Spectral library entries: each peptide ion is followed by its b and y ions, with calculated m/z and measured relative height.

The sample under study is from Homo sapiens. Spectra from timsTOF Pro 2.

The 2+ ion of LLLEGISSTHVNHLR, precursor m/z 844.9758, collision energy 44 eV
> 1401.7485 <6406> b13+
> 1349.6920 <6831> y12+
> 1220.6494 <6621> y11+
> 1163.6279 <5000> y10+
> 1150.6466 <4297> b11+
> 1050.5439 <4436> y9+
> 963.5119 <4365> y8+
> 914.5193 <5986> b9+
> 876.4799 <6196> y7+
> 775.4322 <5562> y6+
> 638.3733 <7744> y5+
> 539.3049 <8169> y4+
> 526.3235 <10000> b5+
> 340.2595 <6689> b3+
> 227.1754 <6831> b2+

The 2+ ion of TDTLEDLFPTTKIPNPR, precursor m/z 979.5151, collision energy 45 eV
> 1527.8165 <5449> y13+
> 1362.6787 <4851> b12+
> 1170.6630 <5747> y10+
> 1023.5945 <6196> y9+
> 935.4357 <7686> b8+
> 926.5418 <5151> y8+
> 788.3672 <9629> b7+
> 675.2832 <10000> b6+
> 596.3515 <7759> y5+
> 483.2674 <8882> y4+
> 431.2137 <8657> b4+

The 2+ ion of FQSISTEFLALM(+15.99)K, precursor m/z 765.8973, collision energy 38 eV
> 1383.7189 <3015> y12+
> 1255.6603 <5405> y11+
> 1237.6464 <4497> b11+
> 1168.6282 <5312> y10+
> 1055.5442 <5552> y9+
> 968.5121 <6313> y8+
> 940.4411 <3350> b8+
> 867.4645 <2440> y7+
> 793.3727 <6074> b7+
> 738.4219 <3445> y6+
> 664.3301 <4019> b6+
> 591.3535 <4736> y5+
> 563.2824 <4258> b5+
> 478.2694 <6074> y4+
> 476.2504 <574> b4+
> 407.2323 <5312> y3+
> 363.1663 <5552> b3+
> 294.1482 <8755> y2+
> 276.1343 <10000> b2+

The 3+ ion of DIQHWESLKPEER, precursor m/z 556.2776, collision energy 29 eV
> 1173.5898 <3440> y9+
> 1009.4738 <3711> b8+
> 987.5106 <2942> y8+
> 896.3897 <3982> b7+
> 858.4680 <5068> y7+
> 809.3577 <5703> b6+
> 719.8573 <7148> y11++
> 680.3151 <4253> b5+
> 658.3519 <6831> y5+
> 655.8280 <8550> y10++
> 587.2986 <4978> y9++
> 530.2569 <10000> y4+
> 494.2589 <8057> y8++
> 494.2358 <5068> b4+
> 405.1825 <3257> b6++
> 357.1768 <9004> b3+
> 304.1616 <5610> y2+

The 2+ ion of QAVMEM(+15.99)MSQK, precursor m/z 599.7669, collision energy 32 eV
> 999.4308 <6631> y8+
> 900.3624 <10000> y7+
> 706.2899 <6367> b6+
> 640.2793 <3579> y5+
> 559.2545 <8423> b5+
> 493.2439 <5684> y4+
> 299.1714 <7314> b3+

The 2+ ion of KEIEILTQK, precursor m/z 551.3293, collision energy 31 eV
> 973.5565 <1776> y8+
> 955.5459 <7969> b8+
> 844.5139 <6548> y7+
> 731.4298 <3401> y6+
> 726.4396 <2893> b6+
> 602.3872 <10000> y5+
> 489.3031 <2183> y4+

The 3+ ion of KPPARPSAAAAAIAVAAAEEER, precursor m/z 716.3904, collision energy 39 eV
> 1342.6962 <1197> y14+
> 1089.6163 <2664> b12+
> 1058.5476 <3706> y10+
> 1018.5792 <1660> b11+
> 1010.0345 <1815> y21++
> 961.5081 <5791> y20++
> 947.5421 <3745> b10+
> 945.4636 <386> y9+
> 874.4265 <7607> y8+
> 775.3581 <10000> y7+
> 722.4252 <3667> b16++
> 704.3210 <7876> y6+
> 686.9066 <3899> b15++
> 637.3724 <7451> b14++
> 633.2839 <9111> y5+
> 601.8538 <6836> b13++
> 562.2467 <3667> y4+
> 545.3118 <8496> b12++
> 474.2747 <8457> b10++
> 433.2041 <4556> y3+

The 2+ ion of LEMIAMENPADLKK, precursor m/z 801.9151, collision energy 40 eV
> 1229.6559 <2651> y11+
> 1116.5718 <2130> y10+
> 1045.5347 <4087> y9+
> 914.4942 <4653> y8+
> 818.3787 <4871> b7+
> 785.4516 <3870> y7+
> 689.3361 <4653> b6+
> 671.4086 <4653> y6+
> 558.2956 <3174> b5+
> 374.1744 <2869> b3+
> 243.1339 <10000> b2+

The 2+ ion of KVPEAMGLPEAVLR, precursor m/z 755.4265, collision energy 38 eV
> 1282.6824 <4485> y12+
> 1185.6296 <6821> y11+
> 1056.5870 <4766> y10+
> 985.5499 <1963> y9+
> 797.4880 <7290> y7+
> 684.4039 <10000> y6+
> 454.2660 <8223> b4+

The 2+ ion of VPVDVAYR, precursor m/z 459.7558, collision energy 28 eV
> 819.4359 <2356> y7+
> 722.3832 <4463> y6+
> 623.3148 <10000> y5+
> 581.3293 <974> b6+
> 508.2878 <2445> y4+
> 411.2238 <2325> b4+
> 409.2194 <1282> y3+
> 338.1823 <368> y2+
> 296.1969 <99> b3+